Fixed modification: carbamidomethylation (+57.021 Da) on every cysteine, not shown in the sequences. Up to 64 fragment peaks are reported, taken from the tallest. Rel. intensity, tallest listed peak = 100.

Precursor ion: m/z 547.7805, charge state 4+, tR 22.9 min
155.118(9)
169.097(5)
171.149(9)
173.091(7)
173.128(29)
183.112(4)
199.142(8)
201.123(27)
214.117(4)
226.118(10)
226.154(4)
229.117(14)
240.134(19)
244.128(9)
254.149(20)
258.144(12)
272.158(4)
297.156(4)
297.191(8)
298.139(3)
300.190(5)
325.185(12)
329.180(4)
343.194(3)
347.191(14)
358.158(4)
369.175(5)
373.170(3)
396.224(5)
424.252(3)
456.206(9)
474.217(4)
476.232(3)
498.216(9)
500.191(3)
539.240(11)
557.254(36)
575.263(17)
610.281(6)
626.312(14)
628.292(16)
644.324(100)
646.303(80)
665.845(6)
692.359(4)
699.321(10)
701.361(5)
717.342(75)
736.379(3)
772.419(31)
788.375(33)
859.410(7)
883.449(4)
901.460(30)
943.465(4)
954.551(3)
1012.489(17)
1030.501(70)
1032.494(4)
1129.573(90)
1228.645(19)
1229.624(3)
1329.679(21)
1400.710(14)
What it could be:
1) KEDTTAAAATVVEEKPAEAEK | almost certain, 99%
PTMs: none; Formula: C92H154N24O37; Explained intensity: 92%; Bond coverage: 16 of 20; Source protein: Calpain catalytic domain-containing protein (SMACR_04079, A0A8S8ZMG9); Position in protein: 778-798; Precursor neutral mass: 2187.093 Da; Stretches of unproven order: K1-E2, P16-A17, A19-K21
Peak identities: 347.19 [y3+ +AEK]; 476.23 [y4+ +E]; 644.32 [y6+ +PA]; 772.42 [y7+ +K]; 901.46 [y8+ +E]; 1030.50 [y9+ +E]; 1129.57 [y10+ +V]; 1228.65 [y11+ +V]; 1329.68 [y12+ +T]; 1400.71 [y13+ +A]; 736.38 [y14++ +A]; 258.14 [b2+ +KE]; 373.17 [b3+ +D]; 474.22 [b4+ +T]; 575.26 [b5+ +T]; 646.30 [b6+ +A]; 717.34 [b7+ +A]; 788.38 [b8+ +A]; 859.41 [b9+ +A]; 329.18 [y3-H2O+]; 626.31 [y6-H2O+]; 883.45 [y8-H2O+]; 1012.49 [y9-H2O+]; 692.36 [y13-NH3++]; 240.13 [b2-H2O+]; 456.21 [b4-H2O+]; 557.25 [b5-H2O+]; 628.29 [b6-H2O+]; 699.32 [b7-H2O+]; 169.10 [internal PA]; 171.15 [internal VV-CO]; 173.09 [internal TA]; 173.13 [internal TV-CO]; 183.11 [internal TV-H2O]; 199.14 [internal VV]; 201.12 [internal TV]; 214.12 [internal AAA]; 226.12 [internal TAA-H2O]; 226.15 [internal KP]; 229.12 [internal VE]; 244.13 [internal TAA]; 254.15 [internal ATV-H2O]; 272.16 [internal ATV]; 297.19 [internal KPA]; 298.14 [internal PAE]; 300.19 [internal TVV]; 343.19 [internal AATV]; 358.16 [internal VEE]; 369.18 [internal PAEA]; 498.22 [internal PAEAE]

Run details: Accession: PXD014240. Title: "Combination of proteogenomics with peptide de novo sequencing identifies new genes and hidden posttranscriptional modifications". The material is from Sordaria macrospora. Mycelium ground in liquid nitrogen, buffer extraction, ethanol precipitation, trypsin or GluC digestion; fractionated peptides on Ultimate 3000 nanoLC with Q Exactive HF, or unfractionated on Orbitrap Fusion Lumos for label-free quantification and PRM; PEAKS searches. Recorded for this sample: strain: R19027 (wild type); genotype: wild type; genome: PRJNA391581; material: mycelium; time: 7 days; medium: BMM liquid medium; method: trypsin digestion, pH 8. Proteins were subjected to digestion with trypsin.